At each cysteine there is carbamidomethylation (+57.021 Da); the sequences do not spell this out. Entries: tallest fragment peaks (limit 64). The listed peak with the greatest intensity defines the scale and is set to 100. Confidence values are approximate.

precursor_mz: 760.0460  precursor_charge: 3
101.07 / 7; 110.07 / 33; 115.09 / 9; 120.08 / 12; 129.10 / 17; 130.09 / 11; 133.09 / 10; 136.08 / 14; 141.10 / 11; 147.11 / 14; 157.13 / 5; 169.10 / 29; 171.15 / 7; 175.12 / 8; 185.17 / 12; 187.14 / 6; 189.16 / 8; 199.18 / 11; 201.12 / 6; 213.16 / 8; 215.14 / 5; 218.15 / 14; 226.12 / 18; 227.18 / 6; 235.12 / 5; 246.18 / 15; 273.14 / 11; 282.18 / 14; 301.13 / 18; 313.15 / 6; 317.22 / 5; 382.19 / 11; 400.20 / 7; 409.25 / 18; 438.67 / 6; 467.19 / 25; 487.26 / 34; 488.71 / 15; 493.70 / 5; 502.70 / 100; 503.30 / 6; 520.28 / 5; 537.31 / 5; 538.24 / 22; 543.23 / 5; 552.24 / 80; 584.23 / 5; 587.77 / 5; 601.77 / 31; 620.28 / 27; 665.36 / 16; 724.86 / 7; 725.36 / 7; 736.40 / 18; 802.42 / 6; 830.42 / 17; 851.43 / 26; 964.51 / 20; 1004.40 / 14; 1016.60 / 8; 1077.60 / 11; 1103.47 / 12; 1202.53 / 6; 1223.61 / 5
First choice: HYVYGPLPQSFDK(gg)EWVAK
Est. probability: 0.99
Other possibilities: none found
Mods: a diglycine remnant of ubiquitin on K13; Chemical formula: C108H152N26O29; Bond coverage: 9 of 17; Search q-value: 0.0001; Species: Homo sapiens; Order not shown by the fragments: H1-Y2, Y4-G5, P6-L7, P8-Q9, S10-E14
Ions assigned:
147.11 → y1
218.15 → y2
317.22 → y3
503.30 → y4
1223.61 → y9
724.86 → y11^2+
301.13 → b2
400.20 → b3
620.28 → b5
830.42 → b7
129.10 → y1-H2O
130.09 → y1-NH3
201.12 → y2-NH3
382.19 → b3-H2O
273.14 → a2
802.42 → a7
313.15 → internal PQS
101.07 → imm Q
110.07 → imm H
120.08 → imm F
136.08 → imm Y
725.36 → y11^2+ M+1

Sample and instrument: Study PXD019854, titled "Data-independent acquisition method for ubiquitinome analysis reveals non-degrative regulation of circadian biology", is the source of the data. This sample is of Homo sapiens origin. Experimental condition: strain: U2OS; material: cells; treatment: MG132 (proteasome inhibitor); dose: 10 µM; time: 4 h; medium: DMEM with 10% fetal bovine serum; extract: diGly (K-ε-GG) antibody enrichment; fraction: pool P1. The digesting enzyme was trypsin. Peptides were fragmented with HCD and the spectra were recorded on Q Exactive.